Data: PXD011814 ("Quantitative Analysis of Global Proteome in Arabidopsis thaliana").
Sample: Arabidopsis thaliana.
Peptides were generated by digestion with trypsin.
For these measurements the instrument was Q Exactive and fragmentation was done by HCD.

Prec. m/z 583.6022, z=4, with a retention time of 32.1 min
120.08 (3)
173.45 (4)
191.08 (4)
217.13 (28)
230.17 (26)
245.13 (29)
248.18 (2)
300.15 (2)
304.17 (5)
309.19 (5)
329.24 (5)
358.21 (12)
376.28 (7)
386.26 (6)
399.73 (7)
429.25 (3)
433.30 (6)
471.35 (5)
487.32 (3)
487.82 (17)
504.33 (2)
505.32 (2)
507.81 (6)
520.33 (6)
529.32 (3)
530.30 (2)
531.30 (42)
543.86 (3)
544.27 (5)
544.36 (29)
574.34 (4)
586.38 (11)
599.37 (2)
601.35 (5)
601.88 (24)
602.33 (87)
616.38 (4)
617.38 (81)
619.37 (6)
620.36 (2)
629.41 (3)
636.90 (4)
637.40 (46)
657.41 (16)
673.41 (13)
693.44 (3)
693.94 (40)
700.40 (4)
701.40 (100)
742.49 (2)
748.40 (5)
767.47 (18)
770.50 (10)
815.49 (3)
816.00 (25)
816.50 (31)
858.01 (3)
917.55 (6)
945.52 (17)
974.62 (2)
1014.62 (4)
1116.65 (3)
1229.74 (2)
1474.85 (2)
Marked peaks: 376.28 [y1]; 433.30 [y2]; 520.33 [y3]; 617.38 [y4]; 309.19 [y4²⁺]; 487.82 [y5²⁺]; 544.36 [y6²⁺]; 601.88 [y7²⁺]; 637.40 [y8²⁺]; 693.94 [y9²⁺]; 767.47 [y10²⁺]; 816.00 [y11²⁺]; 329.24 [b1]; 531.30 [b3]; 602.33 [b4]; 701.40 [b5]; 945.52 [b7]; 858.01 [b12²⁺]; 599.37 [y4-H2O]; 574.34 [a4]; 673.41 [a5]; 217.13 [int PF-CO]; 245.13 [int PF]; 300.15 [int LAD]; 358.21 [int PFL]; 429.25 [int PFLA]; 471.35 [int LK[TMT6plex]]; 544.27 [int PFLAD]; 586.38 [int DLK[TMT6plex]]; 657.41 [int ADLK[TMT6plex]]; 120.08 [immonium F]; 230.17 [whole tag]; 816.50 [y11²⁺ iso1]
Proposed peptides:
1) [TMT6plex]-VSDAVPFLADLK[TMT6plex]PSGK[TMT6plex]: near certain, 99%
Elemental formula: C99[13C]12H182N21[15N]3O29; Error: -0.9 ppm; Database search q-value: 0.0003; Observed mass: 2330.380 Da